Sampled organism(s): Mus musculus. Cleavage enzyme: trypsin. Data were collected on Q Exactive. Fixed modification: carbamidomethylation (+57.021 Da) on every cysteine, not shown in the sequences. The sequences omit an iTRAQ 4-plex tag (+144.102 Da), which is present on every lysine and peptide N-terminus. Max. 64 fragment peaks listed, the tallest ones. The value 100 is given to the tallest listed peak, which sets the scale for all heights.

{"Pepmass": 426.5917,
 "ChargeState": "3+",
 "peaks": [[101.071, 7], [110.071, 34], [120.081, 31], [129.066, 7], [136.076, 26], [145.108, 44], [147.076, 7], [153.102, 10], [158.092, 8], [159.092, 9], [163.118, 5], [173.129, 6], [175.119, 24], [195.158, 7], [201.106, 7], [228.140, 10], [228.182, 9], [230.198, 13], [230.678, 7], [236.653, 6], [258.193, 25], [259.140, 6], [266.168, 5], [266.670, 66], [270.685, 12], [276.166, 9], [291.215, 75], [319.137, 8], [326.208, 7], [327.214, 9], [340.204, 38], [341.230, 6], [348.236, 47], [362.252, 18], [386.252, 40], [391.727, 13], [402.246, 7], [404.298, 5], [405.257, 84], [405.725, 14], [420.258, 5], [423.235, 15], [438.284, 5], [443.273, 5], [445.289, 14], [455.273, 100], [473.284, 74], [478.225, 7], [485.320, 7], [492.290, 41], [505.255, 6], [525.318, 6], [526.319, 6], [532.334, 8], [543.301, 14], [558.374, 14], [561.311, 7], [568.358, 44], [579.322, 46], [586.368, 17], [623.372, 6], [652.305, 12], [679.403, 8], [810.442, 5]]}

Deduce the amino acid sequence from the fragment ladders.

Precursor record: m/z 426.5917 | charge 3+ | neutral mass 1276.753 Da.

From the C-terminus, the y series, with water plus one proton (19.018) as its origin:
y1 291.215: +272.197 = K(+144.10)
y2 348.236: +57.021 = G
y3 405.257: +57.021 = G
y4 492.290: +87.033 = S
y5 579.322: +87.032 = S
From the last y ion to the intact peptide (MH+): 698.44 = an open gap

b series, read from the N-terminus, beginning at a proton (1.007):
b1 258.193: +257.186 = L/I with the terminal +144.10
b2 386.252: +128.059 = Q
b3 473.284: +87.032 = S
b4 586.368: +113.084 = L/I

From b 586.368, y 579.322 and the neutral mass: 113.08 = L/I

The matched peptide is IQSILSSGGK, calculated mass 1276.759 Da. The mass differences alone cannot distinguish L from I.

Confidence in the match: 99%
Peak annotations: y1 = 291.215, y2 = 348.236, y3 = 405.257, y4 = 492.290, y5 = 579.322, b1 = 258.193, b2 = 386.252, b3 = 473.284, b4 = 586.368, y5-H2O = 561.311, b3-H2O = 455.273, b4-H2O = 568.358, a1 = 230.198, a3 = 445.289, a4 = 558.374, Q immonium = 101.071, tag ion = 145.108